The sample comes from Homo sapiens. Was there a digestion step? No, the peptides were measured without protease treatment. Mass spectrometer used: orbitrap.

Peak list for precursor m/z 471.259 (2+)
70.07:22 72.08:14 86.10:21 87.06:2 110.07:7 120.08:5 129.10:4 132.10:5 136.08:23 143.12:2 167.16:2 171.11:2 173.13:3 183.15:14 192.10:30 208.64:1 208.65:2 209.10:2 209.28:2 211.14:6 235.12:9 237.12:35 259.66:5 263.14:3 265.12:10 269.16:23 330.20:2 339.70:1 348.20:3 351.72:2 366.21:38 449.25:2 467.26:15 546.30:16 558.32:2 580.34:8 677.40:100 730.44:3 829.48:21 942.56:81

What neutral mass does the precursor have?
With 1.00728 as the proton mass, (m/z − 1.00728) × 2 = 940.503 Da.

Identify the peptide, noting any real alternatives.
- YTPITPHL	0.99

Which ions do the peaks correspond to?
70.07 P immonium, 86.10 L/I immonium, 110.07 H immonium, 132.10 y1, 136.08 Y immonium, 183.15 internal PI-CO, 211.14 internal PI, 235.12 internal PH, 237.12 a2, 265.12 b2, 269.16 y2, 330.20 y6-H2O++, 348.20 y3-H2O, 366.21 y3, 449.25 y4-H2O, 467.26 y4, 546.30 internal PITPH, 580.34 y5, 677.40 y6

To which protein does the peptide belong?
Polypyrimidine tract-binding protein 3 (PTBP3, O95758), residues 114 to 121.

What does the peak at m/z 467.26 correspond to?
Ion: y4. m/z: 467.26. Corresponds to the last 4 residues (TPHL), charge 1+.

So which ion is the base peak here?
The ion y6 accounts for m/z 677.40: the last 6 residues (PITPHL), charge 1+.